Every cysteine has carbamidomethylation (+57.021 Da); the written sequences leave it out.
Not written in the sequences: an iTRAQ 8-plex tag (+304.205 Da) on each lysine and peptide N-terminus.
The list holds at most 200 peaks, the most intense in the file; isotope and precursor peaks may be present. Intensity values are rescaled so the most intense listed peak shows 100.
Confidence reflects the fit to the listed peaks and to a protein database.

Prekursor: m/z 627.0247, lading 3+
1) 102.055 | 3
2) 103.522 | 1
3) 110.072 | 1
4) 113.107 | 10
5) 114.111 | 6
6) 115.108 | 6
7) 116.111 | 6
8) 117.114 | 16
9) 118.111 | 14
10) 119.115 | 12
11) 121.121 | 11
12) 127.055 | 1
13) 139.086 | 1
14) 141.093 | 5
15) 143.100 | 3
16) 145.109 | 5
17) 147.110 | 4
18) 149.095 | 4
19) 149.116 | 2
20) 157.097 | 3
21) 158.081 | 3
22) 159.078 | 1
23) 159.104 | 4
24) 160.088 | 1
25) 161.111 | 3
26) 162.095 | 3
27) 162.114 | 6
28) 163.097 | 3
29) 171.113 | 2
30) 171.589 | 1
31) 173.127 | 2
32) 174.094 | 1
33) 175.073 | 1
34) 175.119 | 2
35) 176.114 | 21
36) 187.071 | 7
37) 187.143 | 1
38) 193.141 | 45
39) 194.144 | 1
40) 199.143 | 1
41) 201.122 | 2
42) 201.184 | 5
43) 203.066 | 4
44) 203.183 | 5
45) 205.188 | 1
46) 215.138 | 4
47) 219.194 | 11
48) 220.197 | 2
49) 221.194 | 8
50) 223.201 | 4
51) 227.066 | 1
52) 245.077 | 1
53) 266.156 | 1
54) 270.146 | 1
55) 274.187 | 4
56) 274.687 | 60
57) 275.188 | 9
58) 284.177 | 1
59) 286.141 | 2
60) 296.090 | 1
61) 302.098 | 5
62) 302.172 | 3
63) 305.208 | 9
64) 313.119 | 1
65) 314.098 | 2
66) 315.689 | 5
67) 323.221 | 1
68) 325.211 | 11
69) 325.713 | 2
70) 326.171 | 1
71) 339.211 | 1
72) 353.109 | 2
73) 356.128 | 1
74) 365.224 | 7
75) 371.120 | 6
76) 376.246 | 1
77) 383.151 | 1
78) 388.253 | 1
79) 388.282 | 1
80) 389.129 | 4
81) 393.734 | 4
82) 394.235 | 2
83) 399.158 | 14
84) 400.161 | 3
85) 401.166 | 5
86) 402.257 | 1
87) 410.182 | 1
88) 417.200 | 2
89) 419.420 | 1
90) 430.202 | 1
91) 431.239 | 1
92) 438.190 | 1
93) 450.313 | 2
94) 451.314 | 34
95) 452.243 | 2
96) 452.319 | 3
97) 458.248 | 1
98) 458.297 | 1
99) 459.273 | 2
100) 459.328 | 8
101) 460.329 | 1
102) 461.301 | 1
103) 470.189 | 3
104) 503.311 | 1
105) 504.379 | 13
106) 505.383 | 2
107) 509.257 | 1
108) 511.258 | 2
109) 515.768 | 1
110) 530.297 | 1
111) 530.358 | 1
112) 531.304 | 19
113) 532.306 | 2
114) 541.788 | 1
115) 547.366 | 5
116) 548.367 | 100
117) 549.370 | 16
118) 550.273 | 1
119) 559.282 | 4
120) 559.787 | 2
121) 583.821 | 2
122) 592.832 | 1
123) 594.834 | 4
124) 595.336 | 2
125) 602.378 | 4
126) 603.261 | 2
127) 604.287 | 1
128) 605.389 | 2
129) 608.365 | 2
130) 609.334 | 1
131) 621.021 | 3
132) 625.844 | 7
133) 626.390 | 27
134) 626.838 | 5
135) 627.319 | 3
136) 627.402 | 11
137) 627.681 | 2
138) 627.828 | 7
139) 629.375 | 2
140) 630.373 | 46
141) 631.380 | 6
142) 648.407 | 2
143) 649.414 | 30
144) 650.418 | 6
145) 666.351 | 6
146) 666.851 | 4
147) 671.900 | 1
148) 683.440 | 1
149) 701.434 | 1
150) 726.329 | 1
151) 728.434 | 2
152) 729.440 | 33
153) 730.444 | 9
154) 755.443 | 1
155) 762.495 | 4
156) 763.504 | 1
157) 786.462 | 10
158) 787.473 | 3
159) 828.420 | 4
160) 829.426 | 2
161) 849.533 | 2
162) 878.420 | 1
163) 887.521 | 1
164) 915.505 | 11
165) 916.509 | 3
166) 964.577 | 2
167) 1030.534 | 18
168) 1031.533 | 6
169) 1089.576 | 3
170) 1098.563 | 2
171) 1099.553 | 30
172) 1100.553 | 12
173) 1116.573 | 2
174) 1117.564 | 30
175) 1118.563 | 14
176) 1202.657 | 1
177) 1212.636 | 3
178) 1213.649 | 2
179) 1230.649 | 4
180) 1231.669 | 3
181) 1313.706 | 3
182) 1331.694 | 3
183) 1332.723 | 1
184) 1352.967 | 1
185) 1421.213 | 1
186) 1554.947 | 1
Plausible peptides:
1. PEVVGEDSITPK	near certain
PTMs: only the fixed ones; Molecular formula: C69[13C]14H139N19[15N]2O27; Calculated mass: 1878.0560 Da; Precursor error: -2.0 ppm; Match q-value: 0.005; Precursor neutral mass: 1878.052 Da; Termini: one end was not made by the enzyme; Order taken from the database: none
Marked peaks:
| m/z | ion |
|---|---|
| 451.314 | y1 |
| 548.367 | y2 |
| 274.687 | y2(2+) |
| 649.414 | y3 |
| 325.211 | y3(2+) |
| 762.495 | y4 |
| 849.533 | y5 |
| 402.257 | b1 |
| 531.304 | b2 |
| 630.373 | b3 |
| 729.440 | b4 |
| 786.462 | b5 |
| 915.505 | b6 |
| 1030.534 | b7 |
| 1117.564 | b8 |
| 1230.649 | b9 |
| 1331.694 | b10 |
| 530.358 | y2-H2O |
| 1231.669 | y9-H2O |
| 1099.553 | b8-H2O |
| 1212.636 | b9-H2O |
| 503.311 | a2 |
| 602.378 | a3 |
| 1202.657 | a9 |
| 621.021 | precursor-H2O(3+) |
| 157.097 | int(VG) |
| 173.127 | int(SI-CO) |
| 187.071 | int(GE) |
| 187.143 | int(IT-CO) |
| 199.143 | int(VV) |
| 201.122 | int(SI) |
| 203.066 | int(DS) |
| 215.138 | int(IT) |
| 227.066 | int(ED-H2O) |
| 245.077 | int(ED) |
| 302.098 | int(GED) |
| 302.172 | int(SIT) |
| 389.129 | int(GEDS) |
| 401.166 | int(VGED) |
| 102.055 | imm. E |
| 113.107 | reporter ion |
| 114.111 | reporter ion |
| 115.108 | reporter ion |
| 116.111 | reporter ion |
| 117.114 | reporter ion |
| 118.111 | reporter ion |
| 119.115 | reporter ion |
| 121.121 | reporter ion |
| 275.188 | y2(2+) M+1 |
| 325.713 | y3(2+) M+1 |
| 452.319 | y1 M+1 |
| 532.306 | b2 M+1 |
| 549.370 | y2 M+1 |
| 631.380 | b3 M+1 |
| 650.418 | y3 M+1 |
| 730.444 | b4 M+1 |
| 763.504 | y4 M+1 |
| 916.509 | b6 M+1 |
| 1031.533 | b7 M+1 |
| 1100.553 | b8-H2O M+1 |
| 1118.563 | b8 M+1 |
| 1213.649 | b9-H2O M+1 |

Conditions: The material is from Phaeodactylum tricornutum. Recorded for this sample: material: cells. Digestion was done with trypsin. Instrument | LTQ Orbitrap Velos.